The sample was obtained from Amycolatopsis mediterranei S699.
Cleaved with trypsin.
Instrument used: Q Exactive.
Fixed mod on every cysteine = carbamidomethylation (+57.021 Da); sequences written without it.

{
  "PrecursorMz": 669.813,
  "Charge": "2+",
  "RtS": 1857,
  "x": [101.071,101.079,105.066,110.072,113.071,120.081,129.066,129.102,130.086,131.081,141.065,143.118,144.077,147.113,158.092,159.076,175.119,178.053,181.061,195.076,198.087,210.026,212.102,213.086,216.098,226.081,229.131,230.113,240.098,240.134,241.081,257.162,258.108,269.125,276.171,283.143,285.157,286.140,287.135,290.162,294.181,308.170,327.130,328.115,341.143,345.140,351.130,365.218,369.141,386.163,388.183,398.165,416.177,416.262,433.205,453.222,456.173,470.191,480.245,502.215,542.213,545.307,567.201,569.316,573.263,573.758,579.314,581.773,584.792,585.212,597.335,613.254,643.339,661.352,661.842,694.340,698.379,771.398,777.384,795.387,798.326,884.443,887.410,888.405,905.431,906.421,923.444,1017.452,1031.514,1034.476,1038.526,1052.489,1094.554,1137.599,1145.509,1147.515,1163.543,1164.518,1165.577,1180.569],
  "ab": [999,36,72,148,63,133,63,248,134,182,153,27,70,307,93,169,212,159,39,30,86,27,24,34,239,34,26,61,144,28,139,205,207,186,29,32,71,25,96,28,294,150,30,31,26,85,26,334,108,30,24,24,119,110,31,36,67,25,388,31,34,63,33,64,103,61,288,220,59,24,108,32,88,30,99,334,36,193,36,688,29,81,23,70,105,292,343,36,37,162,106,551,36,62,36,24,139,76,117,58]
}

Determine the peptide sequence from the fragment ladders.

The precursor at m/z 669.813, charge 2+, has a neutral mass of 1337.611 Da.

y ladder, read from the C-terminal end, beginning with water plus a proton (19.018):
y1 147.113: +128.095 = K
y2 294.181: +147.068 = F
y3 365.218: +71.037 = A
y4 480.245: +115.027 = D
y5 579.314: +99.069 = V
y6 694.340: +115.026 = D
y7 795.387: +101.047 = T
y8 923.444: +128.057 = Q
y9 1052.489: +129.045 = E
Remaining mass between the last y ion and MH+: 286.13 = a stretch of undetermined residues

Stepping through the b ions from the N-terminus, beginning from a proton (1.007):
b2 159.076: +158.069 = tentatively A + S, or G + T, order unknown
b3 287.135: +128.059 = Q
b4 416.177: +129.042 = E

These singly charged ions give only part of the sequence: <158.069>QEQTDVDAFK.

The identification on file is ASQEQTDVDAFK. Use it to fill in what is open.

158.069 = AS (calculated 158.069)
The whole peptide comes to 1337.610 Da, against 1337.611 measured.

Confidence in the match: 99%
Peak annotations:
* 101.071 = Q immonium
* 120.081 = F immonium
* 129.102 = y_1-H2O
* 130.086 = y_1-NH3
* 131.081 = a_2
* 141.065 = b_2-H2O
* 147.113 = y_1
* 159.076 = b_2
* 198.087 = internal SQ-H2O
* 212.102 = internal QT-H2O
* 216.098 = internal SQ
* 230.113 = internal QT
* 240.098 = internal QE-H2O
* 258.108 = internal QE
* 269.125 = b_3-H2O
* 276.171 = y_2-H2O
* 286.140 = internal VDA
* 287.135 = b_3
* 294.181 = y_2
* 327.130 = internal SQE-H2O
* 345.140 = internal SQE
* 365.218 = y_3
* 388.183 = a_4
* 398.165 = b_4-H2O
* 416.177 = b_4
* 433.205 = internal VDAF
* 453.222 = y_8-H2O^2
* 480.245 = y_4
* 579.314 = y_5
* 581.773 = y_10-H2O^2
* 694.340 = y_6
* 777.384 = y_7-H2O
* 795.387 = y_7
* 905.431 = y_8-H2O
* 906.421 = y_8-NH3
* 923.444 = y_8
* 1034.476 = y_9-H2O
* 1052.489 = y_9